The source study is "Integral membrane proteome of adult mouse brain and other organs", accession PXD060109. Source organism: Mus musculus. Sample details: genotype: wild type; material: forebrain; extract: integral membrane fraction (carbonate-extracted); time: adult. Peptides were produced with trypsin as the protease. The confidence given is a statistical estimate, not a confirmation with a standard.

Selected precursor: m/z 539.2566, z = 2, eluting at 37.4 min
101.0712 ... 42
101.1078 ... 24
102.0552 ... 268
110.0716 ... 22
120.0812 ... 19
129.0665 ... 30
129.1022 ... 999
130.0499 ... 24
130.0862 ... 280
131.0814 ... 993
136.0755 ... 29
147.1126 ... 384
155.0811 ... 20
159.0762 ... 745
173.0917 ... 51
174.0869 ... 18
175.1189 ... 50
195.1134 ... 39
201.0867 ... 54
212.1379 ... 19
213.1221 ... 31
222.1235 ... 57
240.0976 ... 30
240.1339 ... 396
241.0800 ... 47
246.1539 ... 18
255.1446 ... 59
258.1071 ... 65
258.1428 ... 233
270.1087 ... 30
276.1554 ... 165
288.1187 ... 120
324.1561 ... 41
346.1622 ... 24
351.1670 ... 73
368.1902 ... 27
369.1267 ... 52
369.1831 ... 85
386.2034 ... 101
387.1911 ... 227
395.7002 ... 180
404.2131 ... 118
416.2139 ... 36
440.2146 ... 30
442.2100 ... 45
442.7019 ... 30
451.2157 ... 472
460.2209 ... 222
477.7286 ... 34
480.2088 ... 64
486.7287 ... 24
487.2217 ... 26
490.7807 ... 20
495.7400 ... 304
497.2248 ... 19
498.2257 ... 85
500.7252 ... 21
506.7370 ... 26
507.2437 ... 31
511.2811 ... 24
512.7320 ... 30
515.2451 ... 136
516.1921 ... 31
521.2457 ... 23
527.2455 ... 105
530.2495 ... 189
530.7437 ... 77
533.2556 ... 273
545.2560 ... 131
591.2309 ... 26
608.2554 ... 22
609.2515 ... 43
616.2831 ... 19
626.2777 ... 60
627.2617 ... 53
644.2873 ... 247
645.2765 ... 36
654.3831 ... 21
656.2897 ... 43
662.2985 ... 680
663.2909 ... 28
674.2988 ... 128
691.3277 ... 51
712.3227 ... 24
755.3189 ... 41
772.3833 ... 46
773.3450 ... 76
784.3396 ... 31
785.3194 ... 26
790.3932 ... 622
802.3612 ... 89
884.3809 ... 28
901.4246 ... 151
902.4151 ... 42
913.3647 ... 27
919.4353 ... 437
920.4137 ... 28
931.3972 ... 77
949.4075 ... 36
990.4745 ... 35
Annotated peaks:
ion	m/z
y_1 +K	147.11
y_2 +E	276.16
y_3 +Q	404.21
y_4 +E	533.26
y_5 +E	662.30
y_6 +K	790.39
y_6^2	395.70
y_7 +E	919.44
y_7^2	460.22
y_8 +A	990.47
y_8^2	495.74
b_2 +SA	159.08
b_3 +E	288.12
b_4 +K	416.21
b_5 +E	545.26
b_6 +E	674.30
b_7 +Q	802.36
b_8 +E	931.40
y_1-18	129.10
y_1-17	130.09
y_2-18	258.14
y_3-18	386.20
y_3-17	387.19
y_4-18	515.25
y_5-18	644.29
y_5-17	645.28
y_6-18	772.38
y_7-18	901.42
y_7-17	902.42
y_7-18^2	451.22
y_8-17^2	487.22
b_3-18	270.11
b_5-18	527.25
b_6-18	656.29
b_7-18	784.34
a_2	131.08
prec-18^2	530.25
prec-17^2	530.74
AE-28 internal	173.09
AE internal	201.09
EQ-18 internal	240.10
EQ internal	258.11
EEQE internal	516.19
imm. Q	101.07
imm. K	101.11
imm. E	102.06
Top hit: SAEKEEQEK
Posterior probability: 99%
Modifications: none | Precursor error: +0.1 ppm | Intensity explained: 81% | Backbone bonds with an ion: 8 of 8 | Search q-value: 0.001 | From protein: Synaptotagmin-1 (Syt1, P46096) | Organism: Mus musculus | Order not fixed by the main ion series: none